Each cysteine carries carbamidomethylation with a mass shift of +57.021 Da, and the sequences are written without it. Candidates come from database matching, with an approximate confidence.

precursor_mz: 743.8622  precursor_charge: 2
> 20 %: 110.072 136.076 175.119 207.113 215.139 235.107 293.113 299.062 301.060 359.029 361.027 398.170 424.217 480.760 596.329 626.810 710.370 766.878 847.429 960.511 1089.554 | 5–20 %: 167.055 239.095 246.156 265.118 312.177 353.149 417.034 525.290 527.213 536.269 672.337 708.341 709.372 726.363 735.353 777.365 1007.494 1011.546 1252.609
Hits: {"AYYELHNANVHR": "confident"}
Calculated mass: 1485.7113 Da | Precursor mass error: -1.0 ppm | From protein: Cysteine desulfurase (csdB, Q0RH33) | Location: 67-78 | Observed mass: 1485.710 Da
Explained peaks:
847.429,y7
710.370,y6
136.076,Imm-Y
175.119,y1
235.107,b2
207.113,a2
960.511,y8
110.072,Imm-H
293.113,int(YE)
626.810,y10²⁺
424.217,y7²⁺
596.329,y5
398.170,b3
1089.554,y9
480.760,y8²⁺
527.213,b4
1252.609,y10
312.177,y2
735.353,parent-NH3²⁺
525.290,y4
708.341,y11²⁺
536.269,y9-H2O²⁺
265.118,int(YE-CO)
777.365,b6

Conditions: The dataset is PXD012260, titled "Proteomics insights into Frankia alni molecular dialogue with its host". Sample origin: Frankia alni ACN14a. Conditions of this sample: strain: ACN14a. Peptides were generated by digestion with trypsin. Instrument | Q Exactive.